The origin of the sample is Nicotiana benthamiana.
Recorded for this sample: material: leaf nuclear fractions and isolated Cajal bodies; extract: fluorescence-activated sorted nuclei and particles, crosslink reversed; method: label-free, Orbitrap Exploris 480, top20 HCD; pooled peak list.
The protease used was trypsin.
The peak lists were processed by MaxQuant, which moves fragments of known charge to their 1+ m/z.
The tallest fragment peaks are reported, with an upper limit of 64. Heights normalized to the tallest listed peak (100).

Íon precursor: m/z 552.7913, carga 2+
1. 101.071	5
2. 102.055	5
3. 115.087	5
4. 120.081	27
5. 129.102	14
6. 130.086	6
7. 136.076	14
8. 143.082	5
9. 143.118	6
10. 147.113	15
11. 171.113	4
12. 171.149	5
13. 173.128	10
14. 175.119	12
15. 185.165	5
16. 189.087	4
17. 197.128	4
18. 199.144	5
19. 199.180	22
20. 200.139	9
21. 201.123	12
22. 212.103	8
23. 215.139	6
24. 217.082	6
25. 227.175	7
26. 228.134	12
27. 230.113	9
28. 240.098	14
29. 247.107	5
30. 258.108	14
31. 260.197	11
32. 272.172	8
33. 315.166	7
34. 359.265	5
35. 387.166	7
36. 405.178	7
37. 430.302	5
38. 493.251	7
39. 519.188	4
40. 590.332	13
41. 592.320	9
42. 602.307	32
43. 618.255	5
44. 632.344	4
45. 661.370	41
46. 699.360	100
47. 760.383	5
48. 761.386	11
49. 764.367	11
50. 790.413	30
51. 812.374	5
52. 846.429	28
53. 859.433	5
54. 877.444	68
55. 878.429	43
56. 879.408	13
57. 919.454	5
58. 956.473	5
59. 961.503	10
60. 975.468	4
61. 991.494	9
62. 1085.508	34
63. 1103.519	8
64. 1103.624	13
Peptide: GGISEAC(+57.02)AVLK (prob. 0.99)
Theoretical neutral mass: 1103.5645 Da
Bonds covered: 8 of 10
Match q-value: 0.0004
Neutral mass: 1103.568 Da
Peak assignments: 147.113 y1; 260.197 y2; 359.265 y3; 430.302 y4; 590.332 y5; 661.370 y6; 790.413 y7; 877.444 y8; 228.134 b3; 315.166 b4; 129.102 y1-H2O; 130.086 y1-NH3; 859.433 y8-H2O; 200.139 a3; 102.055 Imm-E